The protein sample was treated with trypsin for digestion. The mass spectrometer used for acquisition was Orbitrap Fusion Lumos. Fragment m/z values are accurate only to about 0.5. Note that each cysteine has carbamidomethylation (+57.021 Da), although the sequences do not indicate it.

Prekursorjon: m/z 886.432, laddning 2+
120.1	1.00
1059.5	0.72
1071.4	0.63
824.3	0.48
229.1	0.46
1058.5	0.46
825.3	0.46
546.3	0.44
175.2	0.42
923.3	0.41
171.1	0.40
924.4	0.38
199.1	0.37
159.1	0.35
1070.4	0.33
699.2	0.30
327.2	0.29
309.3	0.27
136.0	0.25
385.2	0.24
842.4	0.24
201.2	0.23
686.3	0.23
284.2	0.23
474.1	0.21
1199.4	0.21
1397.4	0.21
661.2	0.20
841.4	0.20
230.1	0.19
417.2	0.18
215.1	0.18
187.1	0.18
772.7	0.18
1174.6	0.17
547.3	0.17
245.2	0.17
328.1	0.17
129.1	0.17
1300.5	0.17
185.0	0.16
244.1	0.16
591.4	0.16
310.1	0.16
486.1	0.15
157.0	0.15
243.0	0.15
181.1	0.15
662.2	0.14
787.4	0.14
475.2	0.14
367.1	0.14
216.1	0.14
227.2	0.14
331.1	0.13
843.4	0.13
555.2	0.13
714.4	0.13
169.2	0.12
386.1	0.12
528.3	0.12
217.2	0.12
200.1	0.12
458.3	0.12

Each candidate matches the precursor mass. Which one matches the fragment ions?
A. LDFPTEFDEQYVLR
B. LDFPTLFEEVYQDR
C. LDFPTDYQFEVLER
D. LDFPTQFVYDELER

Option D. Series b and y, matched ions: 4 for A, 4 for B, 5 for C and 10 for D.

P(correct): 99%
Fragment matches: y(1) +R = 175.2, y(3) +LE = 417.2, y(4) +E = 546.3, y(5) +D = 661.2, y(6) +Y = 824.3, y(7) +V = 923.3, y(8) +F = 1070.4, y(11)²⁺ +PTQ = 699.2, b(2) +LD = 229.1, y(1)-H2O = 157.0, y(4)-H2O = 528.3, a(2) = 201.2, imm(F) = 120.1, imm(Y) = 136.0, y(4) iso1 = 547.3